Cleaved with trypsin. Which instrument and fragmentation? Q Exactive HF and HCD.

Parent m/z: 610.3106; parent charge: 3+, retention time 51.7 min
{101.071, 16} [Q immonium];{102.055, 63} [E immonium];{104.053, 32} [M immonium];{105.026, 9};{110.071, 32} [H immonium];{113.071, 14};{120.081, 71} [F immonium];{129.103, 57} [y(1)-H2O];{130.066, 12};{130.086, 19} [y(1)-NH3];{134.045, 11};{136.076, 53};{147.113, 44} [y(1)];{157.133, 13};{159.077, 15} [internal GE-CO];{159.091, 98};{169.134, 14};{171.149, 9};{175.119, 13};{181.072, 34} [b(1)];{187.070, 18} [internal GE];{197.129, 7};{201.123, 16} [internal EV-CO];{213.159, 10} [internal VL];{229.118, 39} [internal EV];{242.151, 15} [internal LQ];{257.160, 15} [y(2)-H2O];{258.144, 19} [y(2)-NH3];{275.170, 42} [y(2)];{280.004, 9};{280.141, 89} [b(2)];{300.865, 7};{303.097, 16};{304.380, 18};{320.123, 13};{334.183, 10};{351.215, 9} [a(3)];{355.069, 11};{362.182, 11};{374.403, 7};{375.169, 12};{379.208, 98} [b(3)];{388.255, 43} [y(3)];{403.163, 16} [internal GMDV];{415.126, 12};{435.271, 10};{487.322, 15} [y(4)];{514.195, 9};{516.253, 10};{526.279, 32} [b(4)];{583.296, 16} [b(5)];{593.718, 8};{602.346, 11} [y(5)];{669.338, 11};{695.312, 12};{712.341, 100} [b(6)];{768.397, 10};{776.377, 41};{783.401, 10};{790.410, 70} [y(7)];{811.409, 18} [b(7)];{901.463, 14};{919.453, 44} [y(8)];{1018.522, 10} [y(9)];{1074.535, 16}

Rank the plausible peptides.
1. [+43.0058]-HVVFGEVVEGMDVLQK (85%)

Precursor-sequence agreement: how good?
The calculated m/z equals 610.3136; accordingly, the error equals -4.9 ppm.

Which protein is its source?
peptidylprolyl isomerase (PCOR1329_LOCUS544, A0ABN9P7V2, Prorocentrum cordatum), residues 1708 to 1723; the same sequence is also encoded elsewhere (other genes: 1).